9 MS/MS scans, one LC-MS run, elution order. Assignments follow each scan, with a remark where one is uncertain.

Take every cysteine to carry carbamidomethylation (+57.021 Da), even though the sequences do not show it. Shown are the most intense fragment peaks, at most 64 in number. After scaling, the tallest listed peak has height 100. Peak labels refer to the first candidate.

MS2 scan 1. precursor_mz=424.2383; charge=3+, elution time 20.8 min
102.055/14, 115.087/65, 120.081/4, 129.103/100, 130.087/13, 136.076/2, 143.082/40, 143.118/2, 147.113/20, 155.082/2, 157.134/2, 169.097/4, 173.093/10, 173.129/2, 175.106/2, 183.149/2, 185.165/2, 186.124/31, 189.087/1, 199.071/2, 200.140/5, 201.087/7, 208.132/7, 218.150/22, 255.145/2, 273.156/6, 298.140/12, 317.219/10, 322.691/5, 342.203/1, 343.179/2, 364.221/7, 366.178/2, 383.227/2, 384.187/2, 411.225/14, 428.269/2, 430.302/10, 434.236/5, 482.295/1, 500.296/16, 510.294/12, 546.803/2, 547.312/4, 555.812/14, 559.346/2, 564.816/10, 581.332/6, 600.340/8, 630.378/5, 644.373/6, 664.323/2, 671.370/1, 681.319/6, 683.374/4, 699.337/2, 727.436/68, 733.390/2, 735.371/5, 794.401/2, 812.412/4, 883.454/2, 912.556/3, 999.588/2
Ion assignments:
y1 +K: 147.113
y2 +A: 218.150
y3 +V: 317.219
y4 +I: 430.302
y5 +E: 559.346
y6 +A: 630.378
y7 +P: 727.436
y7 2+: 364.221
y8 2+ +K: 428.269
y9 +G: 912.556
y10 +S: 999.588
y10 2+: 500.296
y11 2+ +E: 564.816
y12 2+ +A: 600.340
b2 +AA: 143.082
y1-H2O: 129.103
y1-NH3: 130.087
y2-H2O: 200.140
y11-H2O 2+: 555.812
a2: 115.087
PA internal: 169.097
AE-CO internal: 173.093
GK internal: 186.124
AE internal: 201.087
SGK-H2O internal: 255.145
SGK internal: 273.156
PAE internal: 298.140
EIV internal: 342.203
PAEI internal: 411.225
PAEIV internal: 510.294
PAEIVA internal: 581.332
imm E: 102.055
Possible sequences:
- AAESGKPAEIVAK: very high

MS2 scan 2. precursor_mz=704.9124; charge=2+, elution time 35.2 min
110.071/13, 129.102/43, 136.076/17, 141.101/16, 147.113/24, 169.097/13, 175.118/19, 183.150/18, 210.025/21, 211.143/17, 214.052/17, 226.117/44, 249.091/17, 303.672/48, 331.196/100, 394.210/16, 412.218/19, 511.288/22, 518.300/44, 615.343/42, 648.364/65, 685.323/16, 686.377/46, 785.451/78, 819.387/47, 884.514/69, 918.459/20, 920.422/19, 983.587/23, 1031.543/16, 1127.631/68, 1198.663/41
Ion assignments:
y1 +K: 147.113
y3 +PS: 331.196
y6 +GNL: 615.343
y7 +A: 686.377
y8 +V: 785.451
y9 +V: 884.514
y10 +V: 983.587
y12 +GS: 1127.631
y13 +A: 1198.663
y14 2+ +P: 648.364
b2 +IP: 211.143
y1-H2O: 129.102
a2: 183.150
PA-CO internal: 141.101
PA internal: 169.097
PAG internal: 226.117
NLPS internal: 412.218
PAGSVV internal: 511.288
Possible sequences:
- IPAGSVVVAGNLPSK: very high

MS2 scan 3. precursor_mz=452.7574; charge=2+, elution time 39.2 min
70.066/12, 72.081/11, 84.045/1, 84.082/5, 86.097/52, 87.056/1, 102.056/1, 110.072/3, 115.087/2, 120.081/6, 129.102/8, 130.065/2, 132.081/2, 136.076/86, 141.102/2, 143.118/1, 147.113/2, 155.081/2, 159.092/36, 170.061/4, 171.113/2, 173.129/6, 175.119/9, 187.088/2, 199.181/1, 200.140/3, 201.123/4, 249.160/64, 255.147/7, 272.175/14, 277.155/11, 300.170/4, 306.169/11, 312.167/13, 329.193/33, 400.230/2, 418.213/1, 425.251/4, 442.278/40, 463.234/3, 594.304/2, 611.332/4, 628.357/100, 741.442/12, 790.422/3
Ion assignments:
y1 +R: 175.119
y2 +P: 272.175
y3 +G: 329.193
y4 +I: 442.278
y5 +W: 628.357
y6 +L: 741.442
b2 +YL: 277.155
b3 +W: 463.234
y2-NH3: 255.147
y3-NH3: 312.167
y4-NH3: 425.251
y5-NH3: 611.332
y5-NH3 2+: 306.169
a2: 249.160
IG-CO internal: 143.118
GP internal: 155.081
IG internal: 171.113
LW internal: 300.170
imm P: 70.066
imm L/I: 86.097
imm Y: 136.076
imm W: 159.092
Possible sequences:
- YLWIGPR: very high

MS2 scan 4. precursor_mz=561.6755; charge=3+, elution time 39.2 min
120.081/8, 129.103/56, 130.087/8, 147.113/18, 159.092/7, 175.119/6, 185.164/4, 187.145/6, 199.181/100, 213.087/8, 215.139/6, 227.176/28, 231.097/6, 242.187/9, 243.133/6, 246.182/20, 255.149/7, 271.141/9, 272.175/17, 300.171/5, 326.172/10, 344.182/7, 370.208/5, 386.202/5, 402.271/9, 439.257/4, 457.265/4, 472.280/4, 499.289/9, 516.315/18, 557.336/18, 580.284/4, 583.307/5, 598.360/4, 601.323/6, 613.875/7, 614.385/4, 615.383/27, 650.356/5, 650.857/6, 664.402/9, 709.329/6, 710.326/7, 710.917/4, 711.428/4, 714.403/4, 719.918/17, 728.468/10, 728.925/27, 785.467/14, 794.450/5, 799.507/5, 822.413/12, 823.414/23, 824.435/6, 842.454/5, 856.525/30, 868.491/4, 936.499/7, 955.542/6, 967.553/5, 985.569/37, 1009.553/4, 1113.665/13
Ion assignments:
y1 +K: 147.113
y2 +V: 246.182
y4 +GV: 402.271
y5 +N: 516.315
y6 +V: 615.383
y7 +I: 728.468
y8 +A: 799.507
y9 +G: 856.525
y10 +E: 985.569
y11 +K: 1113.665
y11 2+: 557.336
y12 2+ +L: 613.875
y13 2+ +T: 664.402
y14 2+ +E: 728.925
y15 2+ +L: 785.467
b2 +LL: 227.176
b4 +ET: 457.265
b9: 955.542
y1-H2O: 129.103
y1-NH3: 130.087
y5-NH3: 499.289
y6-NH3: 598.360
y10-H2O: 967.553
y14-H2O 2+: 719.918
b4-H2O: 439.257
a2: 199.181
TL-CO internal: 187.145
ET-H2O internal: 213.087
TL internal: 215.139
ET internal: 231.097
LK internal: 242.187
LE internal: 243.133
VNG internal: 271.141
LET-H2O internal: 326.172
LET internal: 344.182
VNGV internal: 370.208
KEGA internal: 386.202
ETLK internal: 472.280
Possible sequences:
- LLETLKEGAIVNGVVK: very high

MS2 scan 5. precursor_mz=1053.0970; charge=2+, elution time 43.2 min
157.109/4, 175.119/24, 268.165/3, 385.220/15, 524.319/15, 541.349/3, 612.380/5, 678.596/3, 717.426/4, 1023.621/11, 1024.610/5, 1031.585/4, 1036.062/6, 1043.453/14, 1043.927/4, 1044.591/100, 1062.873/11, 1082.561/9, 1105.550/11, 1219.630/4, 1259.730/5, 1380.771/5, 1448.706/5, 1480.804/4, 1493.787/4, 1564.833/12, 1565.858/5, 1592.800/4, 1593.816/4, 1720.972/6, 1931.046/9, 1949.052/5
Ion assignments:
y1 +R: 175.119
y5: 541.349
y6 +A: 612.380
y10: 1023.621
y13 +NNE: 1380.771
y16 +QIV: 1720.972
y18 +VE: 1949.052
b3 +RVE: 385.220
b9: 1082.561
b13: 1493.787
b14 +A: 1564.833
b18: 1931.046
y1-H2O: 157.109
y5-NH3: 524.319
prec-NH3 2+: 1044.591
PGI internal: 268.165
Possible sequences:
- RVEQIVNNEILANAPGIVR: high

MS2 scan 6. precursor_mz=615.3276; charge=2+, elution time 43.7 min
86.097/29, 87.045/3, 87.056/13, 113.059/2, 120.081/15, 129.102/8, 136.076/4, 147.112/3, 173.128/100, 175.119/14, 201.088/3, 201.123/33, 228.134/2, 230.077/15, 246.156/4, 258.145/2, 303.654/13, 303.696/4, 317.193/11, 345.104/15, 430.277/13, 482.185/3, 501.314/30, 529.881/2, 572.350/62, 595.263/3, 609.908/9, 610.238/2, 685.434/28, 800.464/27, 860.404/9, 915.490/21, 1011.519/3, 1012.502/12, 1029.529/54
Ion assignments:
y1 +R: 175.119
y2 +A: 246.156
y3 +A: 317.193
y4 +L: 430.277
y5 +A: 501.314
y6 +A: 572.350
y7 +L: 685.434
y8 +D: 800.464
y9 +D: 915.490
y10 +N: 1029.529
b2 +SL: 201.123
y10-H2O: 1011.519
y10-NH3: 1012.502
a2: 173.128
LN internal: 228.134
ND internal: 230.077
NDD internal: 345.104
imm L/I: 86.097
imm N: 87.056
Possible sequences:
- SLNDDLAALAAR: very high

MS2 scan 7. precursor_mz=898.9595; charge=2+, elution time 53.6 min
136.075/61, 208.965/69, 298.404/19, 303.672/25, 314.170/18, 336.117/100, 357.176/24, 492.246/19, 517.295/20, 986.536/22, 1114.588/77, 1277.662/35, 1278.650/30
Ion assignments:
y5: 517.295
y10: 986.536
y13 +YGA: 1277.662
b3 +YDG: 336.117
DGLA internal: 357.176
imm Y: 136.075
Possible sequences:
- YDGLAYGAAVDAIAADLK: low

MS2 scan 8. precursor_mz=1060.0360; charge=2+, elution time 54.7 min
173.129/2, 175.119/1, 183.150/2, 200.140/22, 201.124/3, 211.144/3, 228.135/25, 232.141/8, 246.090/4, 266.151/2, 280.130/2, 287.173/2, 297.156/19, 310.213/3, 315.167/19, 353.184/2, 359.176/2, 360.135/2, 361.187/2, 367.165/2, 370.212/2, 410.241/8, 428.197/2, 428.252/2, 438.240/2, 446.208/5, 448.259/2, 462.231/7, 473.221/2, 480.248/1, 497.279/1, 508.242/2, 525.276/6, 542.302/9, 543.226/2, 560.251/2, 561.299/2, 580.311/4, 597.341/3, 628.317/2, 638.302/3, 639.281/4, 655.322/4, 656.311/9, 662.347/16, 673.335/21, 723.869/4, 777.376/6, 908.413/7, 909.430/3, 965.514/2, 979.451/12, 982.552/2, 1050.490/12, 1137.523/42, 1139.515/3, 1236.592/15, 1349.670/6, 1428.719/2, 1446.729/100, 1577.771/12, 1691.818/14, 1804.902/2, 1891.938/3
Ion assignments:
y1 +R: 175.119
y2 +G: 232.141
y3 +E: 361.187
y4 +T: 462.231
y5 +V: 561.299
y6 +T: 662.347
y7 +D: 777.376
y8 +M: 908.413
y9 +A: 979.451
y10 +A: 1050.490
y11 +S: 1137.523
y12 +V: 1236.592
y13 +L: 1349.670
y14 +P: 1446.729
y14 2+: 723.869
y15 +M: 1577.771
y16 +N: 1691.818
y17 +L: 1804.902
y18 +S: 1891.938
b2 +NI: 228.135
b3 +S: 315.167
b4 +L: 428.252
b6 +NM: 673.335
b9 +PLV: 982.552
y14-H2O: 1428.719
b3-H2O: 297.156
b4-H2O: 410.241
b6-H2O: 655.322
b6-NH3: 656.311
b9-NH3: 965.514
a2: 200.140
a3: 287.173
IS-CO internal: 173.129
PL-CO internal: 183.150
IS internal: 201.124
PL internal: 211.144
NM internal: 246.090
PLV internal: 310.213
LNM internal: 359.176
SLNM internal: 446.208
Possible sequences:
- NISLNMPLVSAAMDTVTEGR: very high

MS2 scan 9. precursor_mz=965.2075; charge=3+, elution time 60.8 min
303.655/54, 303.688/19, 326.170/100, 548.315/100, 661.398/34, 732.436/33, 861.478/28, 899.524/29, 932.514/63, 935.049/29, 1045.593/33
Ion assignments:
y4: 548.315
y5 +L: 661.398
y6 +A: 732.436
y7 +E: 861.478
y8 +A: 932.514
y9 +L: 1045.593
y16 2+: 899.524
y17 2+ +A: 935.049
PID internal: 326.170
Possible sequences:
- (+42.01)-SEPIDLSQIAPTLKAEILAEALPYIR: high

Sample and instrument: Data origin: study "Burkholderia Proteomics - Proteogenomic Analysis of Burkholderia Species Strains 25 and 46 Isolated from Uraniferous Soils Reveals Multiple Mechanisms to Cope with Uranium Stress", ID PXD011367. The biological source of the sample is Burkholderia sp. H5.7(2011). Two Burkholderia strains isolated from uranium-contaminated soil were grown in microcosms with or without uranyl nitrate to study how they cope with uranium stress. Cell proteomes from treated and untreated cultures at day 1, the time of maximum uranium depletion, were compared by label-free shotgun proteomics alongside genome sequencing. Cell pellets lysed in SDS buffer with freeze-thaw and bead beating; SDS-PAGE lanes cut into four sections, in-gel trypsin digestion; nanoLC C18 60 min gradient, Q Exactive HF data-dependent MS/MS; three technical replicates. Recorded for this sample: strain: SRS-46; genome: SAMN08567954; material: cells; treatment: untreated (no uranium); dose: 0 µM uranium; time: 1 day; medium: 4 M medium with 0.04% yeast extract. enzyme=trypsin.